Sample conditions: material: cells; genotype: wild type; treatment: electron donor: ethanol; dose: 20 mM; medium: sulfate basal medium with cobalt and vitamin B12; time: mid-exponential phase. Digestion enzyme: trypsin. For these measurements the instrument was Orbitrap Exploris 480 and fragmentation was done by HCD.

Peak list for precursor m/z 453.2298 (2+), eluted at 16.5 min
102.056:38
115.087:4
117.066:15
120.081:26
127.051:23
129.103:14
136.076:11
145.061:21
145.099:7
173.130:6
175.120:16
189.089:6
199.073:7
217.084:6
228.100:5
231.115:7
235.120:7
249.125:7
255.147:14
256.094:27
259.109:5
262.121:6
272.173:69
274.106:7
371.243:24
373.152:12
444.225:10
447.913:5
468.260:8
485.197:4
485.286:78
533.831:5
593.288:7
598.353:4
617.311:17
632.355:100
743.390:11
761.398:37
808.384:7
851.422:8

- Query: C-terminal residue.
  R, arginine.

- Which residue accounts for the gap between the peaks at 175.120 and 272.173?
  A difference of 97.053 is observed; it matches proline (P), residue mass 97.053.

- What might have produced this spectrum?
  GSEFNVPR
Assignment confidence: firm

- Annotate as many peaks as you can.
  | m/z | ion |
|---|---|
| 102.056 | immonium E |
| 117.066 | a2 |
| 120.081 | immonium F |
| 127.051 | b2-H2O |
| 145.061 | b2 |
| 175.120 | y1 |
| 189.089 | internal SE-CO |
| 199.073 | internal SE-H2O |
| 217.084 | internal SE |
| 255.147 | y2-NH3 |
| 256.094 | b3-H2O |
| 262.121 | internal FN |
| 272.173 | y2 |
| 274.106 | b3 |
| 371.243 | y3 |
| 444.225 | parent-H2O++ |
| 468.260 | y4-NH3 |
| 485.286 | y4 |
| 632.355 | y5 |
| 743.390 | y6-H2O |
| 761.398 | y6 |

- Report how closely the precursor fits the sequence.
  Calc. m/z 453.2274, error +5.3 ppm.

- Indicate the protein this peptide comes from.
  3-beta hydroxysteroid dehydrogenase (C3Y92_03595, A0A4P6HIW9, Solidesulfovibrio carbinolicus), residues 40 to 47.

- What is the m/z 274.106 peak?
  Identity of m/z 274.106: b3 - the first 3 residues (GSE), charge 1+.

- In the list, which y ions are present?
  y1, y2, y3, y4, y5 and y6.